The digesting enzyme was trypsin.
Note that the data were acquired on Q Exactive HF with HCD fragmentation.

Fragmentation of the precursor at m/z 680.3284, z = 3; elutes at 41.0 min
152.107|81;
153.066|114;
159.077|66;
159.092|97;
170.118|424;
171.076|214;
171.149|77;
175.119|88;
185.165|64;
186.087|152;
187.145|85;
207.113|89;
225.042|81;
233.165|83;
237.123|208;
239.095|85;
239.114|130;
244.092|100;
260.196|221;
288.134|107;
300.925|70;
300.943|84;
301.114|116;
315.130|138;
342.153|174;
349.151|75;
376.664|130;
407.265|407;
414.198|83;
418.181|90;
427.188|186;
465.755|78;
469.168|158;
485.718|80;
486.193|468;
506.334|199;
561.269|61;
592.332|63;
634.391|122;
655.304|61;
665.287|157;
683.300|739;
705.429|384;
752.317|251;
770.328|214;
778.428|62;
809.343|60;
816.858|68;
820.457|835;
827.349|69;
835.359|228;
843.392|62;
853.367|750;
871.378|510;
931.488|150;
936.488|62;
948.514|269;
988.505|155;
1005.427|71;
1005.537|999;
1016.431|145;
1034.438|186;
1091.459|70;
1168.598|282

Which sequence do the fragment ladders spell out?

Precursor: m/z 680.3284; charge: 3+; neutral mass: 2037.963 Da.

Reading the y ions from the C-terminus, with water plus a proton (19.018) as the start:
y2 260.196: +241.178 = tentatively K + L/I, order unknown
y3 407.265: +147.069 = F
y4 506.334: +99.069 = V
y5 634.391: +128.057 = Q
y6 705.429: +71.038 = A
y7 820.457: +115.028 = D
y8 948.514: +128.057 = Q
y9 1005.537: +57.023 = G
y10 1168.598: +163.061 = Y
Subtracting the last y ion from MH+: 870.37 = a gap (residues unknown)

b series, N-terminal end first, starting from the mass of a proton (1.007):
b2 239.114: +238.107 = tentatively H + T, order unknown
b4 469.168: +230.054 = tentatively D + D
b ion 683.300: +214.132 = tentatively L/I + T, order unknown
b ion 770.328: +87.028 = S
b ion 871.378: +101.050 = T
b ion 1034.438: +163.060 = Y
b ion 1091.459: +57.021 = G

Together the steps give [238.107 Da][230.054 Da][214.132 Da]STYGQDAQVF[241.178 Da], with each open stretch written as its mass.

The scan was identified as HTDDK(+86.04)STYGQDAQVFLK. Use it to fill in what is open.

HT accounts for the 238.107 gap (calc. 238.107).
DD accounts for the 230.054 gap (calc. 230.054).
K(+86.04) accounts for the 214.132 gap (calc. 214.132).
LK accounts for the 241.178 gap (calc. 241.179).
Total: 2037.964 Da calculated, 2037.963 Da from the precursor.

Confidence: high
Fragment matches: 1005.537 [y9], 820.457 [y7], 853.367 [b7-H2O], 683.300 [b5], 871.378 [b7], 407.265 [y3], 705.429 [y6], 1168.598 [y10], 948.514 [y8], 752.317 [b6-H2O], 260.196 [y2], 770.328 [b6], 506.334 [y4], 1034.438 [b8], 427.188 [b7-H2O++], 342.153 [b5++], 469.168 [b4], 665.287 [b5-H2O], 988.505 [y9-NH3], 186.087 [GQ internal], 931.488 [y8-NH3], 1016.431 [b8-H2O], 315.130 [QDA internal], 376.664 [b6-H2O++], 239.114 [b2], 634.391 [y5], 301.114 [GQD internal], 244.092 [QD internal], 414.198 [DAQV internal], 465.755 [y8-H2O++], 349.151 [YGQ internal], 1091.459 [b9], 816.858 [b14++], 655.304 [a5]